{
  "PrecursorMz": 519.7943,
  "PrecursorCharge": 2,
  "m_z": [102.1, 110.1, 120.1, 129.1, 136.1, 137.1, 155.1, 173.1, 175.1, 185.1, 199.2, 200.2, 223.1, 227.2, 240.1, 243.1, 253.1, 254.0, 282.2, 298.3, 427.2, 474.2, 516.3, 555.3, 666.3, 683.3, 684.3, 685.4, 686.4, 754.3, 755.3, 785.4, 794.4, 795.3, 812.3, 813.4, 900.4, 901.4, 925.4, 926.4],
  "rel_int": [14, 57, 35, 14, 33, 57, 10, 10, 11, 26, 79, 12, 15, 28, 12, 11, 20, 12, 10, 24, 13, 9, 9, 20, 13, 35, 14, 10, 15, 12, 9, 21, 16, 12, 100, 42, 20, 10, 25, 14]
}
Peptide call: LLEQQELR[Label:13C(6)15N(4)]
Probability: 99%
Intensity explained: 50%
Backbone bonds with an ion: 7 of 7
From protein: Nucleolar protein 10 (NOL10, Q9BSC4)
Protein positions: 523-530
Protein's organism: Homo sapiens
Measured neutral mass: 1037.574 Da
Order not shown by the fragments: none
Annotated peaks: y1 185.1, a2 199.2, b2 227.2, y2 298.3, y3 427.2, y4 555.3, y5-NH3 666.3, y5 683.3, y5 M+1 684.3, y6-H2O 794.4, y6 812.3, y6 M+1 813.4, y7 925.4, y7 M+1 926.4

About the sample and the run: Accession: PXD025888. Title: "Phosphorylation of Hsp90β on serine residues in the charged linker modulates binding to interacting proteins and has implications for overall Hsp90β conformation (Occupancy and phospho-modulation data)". This sample is of Homo sapiens origin. Acquisition instrument: Orbitrap Fusion. Low-resolution MS/MS; allow 0.5 m/z on fragment masses.